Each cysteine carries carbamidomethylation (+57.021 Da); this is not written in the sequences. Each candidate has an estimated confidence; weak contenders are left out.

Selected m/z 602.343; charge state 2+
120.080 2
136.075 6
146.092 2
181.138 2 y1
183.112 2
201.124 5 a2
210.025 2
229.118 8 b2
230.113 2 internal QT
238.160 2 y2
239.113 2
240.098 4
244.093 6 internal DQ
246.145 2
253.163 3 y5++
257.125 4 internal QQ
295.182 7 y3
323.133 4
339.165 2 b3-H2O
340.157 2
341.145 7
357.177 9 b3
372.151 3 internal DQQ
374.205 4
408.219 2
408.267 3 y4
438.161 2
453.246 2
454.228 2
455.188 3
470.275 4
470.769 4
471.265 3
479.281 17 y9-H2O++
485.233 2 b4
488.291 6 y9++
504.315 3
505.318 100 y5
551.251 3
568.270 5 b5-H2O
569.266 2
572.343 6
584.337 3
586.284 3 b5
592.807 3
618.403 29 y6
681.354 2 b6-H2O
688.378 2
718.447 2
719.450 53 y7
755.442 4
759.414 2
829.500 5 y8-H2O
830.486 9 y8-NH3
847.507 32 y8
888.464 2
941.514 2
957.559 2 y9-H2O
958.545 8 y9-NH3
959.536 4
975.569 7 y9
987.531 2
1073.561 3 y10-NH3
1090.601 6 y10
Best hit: LDQQTLPLGGR(+6.02)
Confidence: firm, 99%
PTMs: a heavy SILAC label on R11
Molecular formula: C45[13C]6H88N16O17
Theoretical neutral mass: 1202.6715 Da
Share of listed intensity explained: 78%
Bonds covered: 10 of 10
Observed mass: 1202.671 Da
Order not shown by the fragments: none

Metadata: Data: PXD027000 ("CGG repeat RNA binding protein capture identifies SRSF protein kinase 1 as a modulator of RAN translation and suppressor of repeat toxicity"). Taxonomy: Homo sapiens. The study captures proteins bound to CGG repeat RNA inside cells to find regulators of repeat-associated non-AUG (RAN) translation in FXTAS. HEK293T cells were SILAC-labelled, with light cells expressing a PP7-tagged AUG-nLuc control RNA, medium cells a CGG100 repeat RNA and heavy cells a GGGGCC70 repeat RNA. Tagged RNAs were pulled down via FLAG-tagged PP7 coat protein under basal conditions or after thapsigargin-induced stress, in two independent experiments. Conditions of this sample: strain: HEK293T; material: cells; extract: FLAG pull-down of PP7-tagged RNA. Proteolysis: trypsin. Instrument = Orbitrap Fusion; fragmentation = HCD.